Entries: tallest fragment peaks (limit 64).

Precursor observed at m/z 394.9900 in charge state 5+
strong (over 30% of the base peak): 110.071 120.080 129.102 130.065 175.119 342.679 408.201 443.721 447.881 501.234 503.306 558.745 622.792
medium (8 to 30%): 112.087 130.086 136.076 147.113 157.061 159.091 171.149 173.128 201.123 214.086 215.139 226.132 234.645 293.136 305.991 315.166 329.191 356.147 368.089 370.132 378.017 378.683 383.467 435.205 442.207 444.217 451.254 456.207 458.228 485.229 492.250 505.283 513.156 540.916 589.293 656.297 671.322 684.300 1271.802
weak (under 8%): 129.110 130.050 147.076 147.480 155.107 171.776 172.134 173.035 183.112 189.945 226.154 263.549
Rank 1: LSNWEPKDDAMSEHRR
Reliability: 90%
Other possibilities: nothing close
Formula: C82H127N27O28S | Error: +3.6 ppm | Explained intensity: 54% | Cleavages seen: 11 of 15
Annotated peaks: immonium H (110.071), immonium R-NH3 (112.087), immonium W (159.091), a2+ (173.128), y1+ (175.119), b2-H2O+ (183.112), b2+ (201.123), y3-NH3++ (226.132), internal-PK (226.154), y3++ (234.645), b3+ (315.166), y5++ (342.679), y6++ (408.201), y7-NH3++ (435.205), y7++ (443.721), y11+++ (447.881), y3-NH3+ (451.254), internal-PKDD (456.207), y8++ (501.234), y9++ (558.745), y10++ (622.792), y11++ (671.322)

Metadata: This one is from Homo sapiens. For digestion, trypsin was used. How were the ions fragmented? By HCD.